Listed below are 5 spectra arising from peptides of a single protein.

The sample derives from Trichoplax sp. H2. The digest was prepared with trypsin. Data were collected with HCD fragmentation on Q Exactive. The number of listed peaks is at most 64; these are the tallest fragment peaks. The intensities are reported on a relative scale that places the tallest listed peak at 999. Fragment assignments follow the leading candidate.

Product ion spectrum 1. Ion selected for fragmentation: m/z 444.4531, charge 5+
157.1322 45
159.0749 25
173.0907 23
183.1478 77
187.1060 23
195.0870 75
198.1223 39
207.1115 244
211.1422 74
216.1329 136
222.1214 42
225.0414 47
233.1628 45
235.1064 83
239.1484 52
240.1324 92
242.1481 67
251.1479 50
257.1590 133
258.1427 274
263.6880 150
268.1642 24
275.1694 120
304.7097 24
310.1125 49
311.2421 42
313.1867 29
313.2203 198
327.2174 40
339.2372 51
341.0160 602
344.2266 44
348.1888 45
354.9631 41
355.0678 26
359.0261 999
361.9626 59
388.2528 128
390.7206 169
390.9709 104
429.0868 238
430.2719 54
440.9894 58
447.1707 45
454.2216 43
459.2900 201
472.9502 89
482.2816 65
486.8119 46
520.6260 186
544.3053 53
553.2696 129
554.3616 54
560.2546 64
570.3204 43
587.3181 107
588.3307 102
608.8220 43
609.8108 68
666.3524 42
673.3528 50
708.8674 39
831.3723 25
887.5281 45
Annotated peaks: 275.1694 = y2+ +QK, 388.2528 = y3+ +I, 459.2900 = y4+ +A, 588.3307 = y5+ +E, 553.2696 = y10++, 609.8108 = y11++ +L, 666.3524 = y12++ +I, 216.1329 = b2+ +SK, 344.2266 = b3+ +K, 554.3616 = b5+ +PL, 327.2174 = b6++ +V, 887.5281 = b8+ +SF, 482.2816 = b13+++, 520.6260 = b14+++ +D, 544.3053 = b15+++ +A, 587.3181 = b16+++ +E, 257.1590 = y2-H2O+, 258.1427 = y2-NH3+, 570.3204 = y5-H2O+, 198.1223 = b2-H2O+, 310.1125 = internal GHD, 313.1867 = internal AIQ, 339.2372 = internal KPL, 348.1888 = internal SFI, 447.1707 = internal HGHD
Top hit: SKKPLVSFILHGHDAEAIQK
Confidence: almost certain

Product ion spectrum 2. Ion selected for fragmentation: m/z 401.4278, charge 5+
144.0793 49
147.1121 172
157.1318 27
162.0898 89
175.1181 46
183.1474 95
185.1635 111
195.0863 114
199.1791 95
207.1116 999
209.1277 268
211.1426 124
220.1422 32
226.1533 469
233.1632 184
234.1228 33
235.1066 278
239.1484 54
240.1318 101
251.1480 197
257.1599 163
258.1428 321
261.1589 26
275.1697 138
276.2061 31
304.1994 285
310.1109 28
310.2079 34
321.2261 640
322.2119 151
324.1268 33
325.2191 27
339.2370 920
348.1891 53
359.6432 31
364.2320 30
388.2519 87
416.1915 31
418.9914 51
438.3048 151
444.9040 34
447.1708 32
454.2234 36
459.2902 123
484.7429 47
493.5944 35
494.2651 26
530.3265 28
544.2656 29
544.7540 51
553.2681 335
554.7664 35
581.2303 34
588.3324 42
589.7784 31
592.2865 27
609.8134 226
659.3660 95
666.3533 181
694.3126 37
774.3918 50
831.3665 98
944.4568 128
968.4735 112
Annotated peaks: 147.1121 = y1+ +K, 275.1697 = y2+ +Q, 388.2519 = y3+ +I, 459.2902 = y4+ +A, 588.3324 = y5+ +E, 659.3660 = y6+ +A, 774.3918 = y7+ +D, 968.4735 = y9+ +GH, 484.7429 = y9++, 553.2681 = y10++ +H, 609.8134 = y11++ +L, 666.3533 = y12++ +I, 493.5944 = y13+++ +F, 226.1533 = b2+ +KP, 339.2370 = b3+ +L, 438.3048 = b4+ +V, 257.1599 = y2-H2O+, 258.1428 = y2-NH3+, 544.2656 = y10-H2O++, 544.7540 = y10-NH3++, 209.1277 = b2-NH3+, 321.2261 = b3-H2O+, 322.2119 = b3-NH3+, 211.1426 = b4-NH3++, 195.0863 = internal HG, 207.1116 = internal SF-CO, 233.1632 = internal FI-CO, 235.1066 = internal SF, 251.1480 = internal LH, 261.1589 = internal FI, 310.1109 = internal GHD, 310.2079 = internal PLV, 324.1268 = internal HDA, 348.1891 = internal SFI, 364.2320 = internal ILH, 447.1708 = internal HGHD
Top hit: KPLVSFILHGHDAEAIQK
Confidence: almost certain

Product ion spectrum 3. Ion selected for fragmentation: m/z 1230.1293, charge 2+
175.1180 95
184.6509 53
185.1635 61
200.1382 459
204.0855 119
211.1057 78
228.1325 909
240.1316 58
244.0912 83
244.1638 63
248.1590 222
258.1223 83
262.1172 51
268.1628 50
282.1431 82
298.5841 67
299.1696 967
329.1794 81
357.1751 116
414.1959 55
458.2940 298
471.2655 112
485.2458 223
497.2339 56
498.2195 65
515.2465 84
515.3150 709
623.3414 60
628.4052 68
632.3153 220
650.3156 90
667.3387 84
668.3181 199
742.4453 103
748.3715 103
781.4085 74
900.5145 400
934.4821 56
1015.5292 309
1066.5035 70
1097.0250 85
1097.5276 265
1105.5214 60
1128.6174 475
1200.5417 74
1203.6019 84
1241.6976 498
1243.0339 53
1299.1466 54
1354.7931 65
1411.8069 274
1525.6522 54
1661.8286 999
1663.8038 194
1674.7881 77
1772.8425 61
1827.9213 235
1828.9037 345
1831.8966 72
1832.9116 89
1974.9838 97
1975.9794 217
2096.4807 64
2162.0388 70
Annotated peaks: 248.1590 = y2+ +TK, 458.2940 = y4+ +PL, 515.3150 = y5+ +G, 742.4453 = y7+ +NI, 900.5145 = y9+ +GT, 1015.5292 = y10+ +D, 1128.6174 = y11+ +I, 1241.6976 = y12+ +I, 1354.7931 = y13+ +L, 1411.8069 = y14+ +G, 1827.9213 = y18+, 1974.9838 = y19+ +F, 228.1325 = b2+ +NI, 299.1696 = b3+ +A, 485.2458 = b4+ +W, 632.3153 = b5+ +F, 211.1057 = b2-NH3+, 282.1431 = b3-NH3+, 200.1382 = a2+, 258.1223 = internal AW, 268.1628 = internal IGP, 329.1794 = internal TNI, 1975.9794 = y19+ isotope
Top hit: NIAWFGDDEGLIIDGTNIGPLTK
Confidence: almost certain

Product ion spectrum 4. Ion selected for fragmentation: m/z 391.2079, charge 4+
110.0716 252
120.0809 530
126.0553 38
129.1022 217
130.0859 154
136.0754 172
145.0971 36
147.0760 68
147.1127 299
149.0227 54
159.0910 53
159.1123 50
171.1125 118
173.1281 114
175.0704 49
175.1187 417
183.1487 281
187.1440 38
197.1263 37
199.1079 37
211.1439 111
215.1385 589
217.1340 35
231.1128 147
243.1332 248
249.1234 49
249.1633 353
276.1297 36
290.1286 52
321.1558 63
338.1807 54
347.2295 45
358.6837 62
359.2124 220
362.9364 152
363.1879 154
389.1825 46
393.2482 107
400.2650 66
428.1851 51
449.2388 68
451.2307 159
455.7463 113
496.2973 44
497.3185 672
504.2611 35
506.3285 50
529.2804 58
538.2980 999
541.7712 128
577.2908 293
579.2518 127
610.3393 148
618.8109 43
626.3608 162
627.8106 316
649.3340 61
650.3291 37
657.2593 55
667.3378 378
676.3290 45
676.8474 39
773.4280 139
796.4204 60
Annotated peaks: 175.1187 = y1+ +R, 400.2650 = y3+ +PK, 497.3185 = y4+ +P, 249.1633 = y4++, 626.3608 = y5+ +E, 773.4280 = y6+ +F, 455.7463 = y7++ +H, 541.7712 = y9++ +GD, 577.2908 = y10++ +A, 627.8106 = y11++ +T, 451.2307 = y12+++ +P, 362.9364 = y13++++ +P, 211.1439 = b2+ +LP, 504.2611 = y8-H2O++, 618.8109 = y11-H2O++, 667.3378 = y12-H2O++, 183.1487 = a2+, 171.1125 = internal PT-CO, 199.1079 = internal PT, 579.2518 = internal PTAGDH, 110.0716 = imm(H), 120.0809 = imm(F), 363.1879 = y13++++ isotope
Top hit: LPPTAGDHFEPPKR
Confidence: almost certain

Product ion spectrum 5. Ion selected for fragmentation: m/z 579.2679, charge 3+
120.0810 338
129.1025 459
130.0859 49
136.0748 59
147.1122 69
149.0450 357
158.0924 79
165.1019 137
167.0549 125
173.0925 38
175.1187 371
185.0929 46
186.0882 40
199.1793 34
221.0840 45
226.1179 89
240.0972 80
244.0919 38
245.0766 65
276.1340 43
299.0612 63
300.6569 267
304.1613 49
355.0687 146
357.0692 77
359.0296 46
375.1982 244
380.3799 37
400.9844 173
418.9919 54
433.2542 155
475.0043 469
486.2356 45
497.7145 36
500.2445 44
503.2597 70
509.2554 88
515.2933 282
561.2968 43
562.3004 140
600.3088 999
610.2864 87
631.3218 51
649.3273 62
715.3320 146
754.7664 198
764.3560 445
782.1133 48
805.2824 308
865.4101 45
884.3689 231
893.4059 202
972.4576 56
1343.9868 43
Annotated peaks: 175.1187 = y1+ +R, 304.1613 = y2+ +E, 375.1982 = y3+ +A, 503.2597 = y4+ +Q, 600.3088 = y5+ +P, 300.6569 = y5++, 715.3320 = y6+ +D, 433.2542 = b3+ +RIY, 562.3004 = b4+ +E, 649.3273 = b5+ +S, 764.3560 = b6+ +D, 893.4059 = b7+ +E, 158.0924 = y1-NH3+, 486.2356 = y4-NH3+, 631.3218 = b5-H2O+, 226.1179 = internal PQ, 244.0919 = internal QD, 245.0766 = internal DE, 136.0748 = imm(Y)
Top hit: RIYESDEQDPQAER
Confidence: almost certain

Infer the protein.
Thioredoxin domain-containing protein (TRIADDRAFT_60230, B3S7N1, Trichoplax adhaerens).

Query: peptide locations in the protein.
LPPTAGDHFEPPKR (411-424), RIYESDEQDPQAER (445-458), SKKPLVSFILHGHDAEAIQK (694-713), KPLVSFILHGHDAEAIQK (696-713), NIAWFGDDEGLIIDGTNIGPLTK (855-877).

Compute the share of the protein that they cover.
Of 929 residues, they cover 71 (8%).